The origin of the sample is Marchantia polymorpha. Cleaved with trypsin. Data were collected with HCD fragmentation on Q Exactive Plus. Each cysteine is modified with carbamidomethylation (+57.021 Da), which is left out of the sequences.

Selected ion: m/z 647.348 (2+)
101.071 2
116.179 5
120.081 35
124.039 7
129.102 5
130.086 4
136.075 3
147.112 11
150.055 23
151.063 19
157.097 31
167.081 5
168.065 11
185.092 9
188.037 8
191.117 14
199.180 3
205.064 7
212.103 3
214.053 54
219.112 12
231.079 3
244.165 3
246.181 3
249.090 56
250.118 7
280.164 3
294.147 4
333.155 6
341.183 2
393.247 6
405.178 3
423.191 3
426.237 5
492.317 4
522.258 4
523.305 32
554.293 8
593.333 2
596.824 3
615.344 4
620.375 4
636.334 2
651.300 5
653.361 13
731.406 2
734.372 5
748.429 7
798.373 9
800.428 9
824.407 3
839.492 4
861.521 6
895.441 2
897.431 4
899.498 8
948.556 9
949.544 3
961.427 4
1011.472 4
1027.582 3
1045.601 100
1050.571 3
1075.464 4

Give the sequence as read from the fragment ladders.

With a charge of 2+, the precursor at m/z 647.348 amounts to 1292.681 Da as a neutral molecule.

The y series goes from the C-terminus, and its starting value is water plus a proton (19.018):
y1 147.112: +128.094 = K
y2 246.181: +99.069 = V
y3 393.247: +147.066 = F
y4 492.317: +99.070 = V
y5 620.375: +128.058 = Q
y6 748.429: +128.054 = Q
y7 861.521: +113.092 = L/I
y8 948.556: +87.035 = S
y9 1045.601: +97.045 = P
Last y ion to whole peptide (MH+): 248.09 = perhaps M(+15.99) + T (order unknown)

From these steps alone: [gap 248.09]PSLQQVFVK. Read L as L or I.

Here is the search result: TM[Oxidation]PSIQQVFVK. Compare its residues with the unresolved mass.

TM[Oxidation] weighs 248.083, for the gap of 248.09.
Whole peptide: calculated 1292.680 Da, measured 1292.681.

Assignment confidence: 99%
Marked peaks: {"immonium Q": 101.07, "immonium F": 120.08, "y1-H2O+": 129.10, "y1-NH3+": 130.09, "y1+": 147.11, "b2-CH4SO+": 185.09, "b2-H2O+": 231.08, "y2+": 246.18, "b2+": 249.09, "y3+": 393.25, "internal PSIQ": 426.24, "y4+": 492.32, "y9++": 523.31, "internal PSIQQ": 554.29, "y10++": 596.82, "parent-CH4SO++": 615.34, "y5+": 620.38, "internal PSIQQV": 653.36, "y6-NH3+": 731.41, "y6+": 748.43, "y7+": 861.52, "y8+": 948.56, "y9-H2O+": 1027.58, "y9+": 1045.60}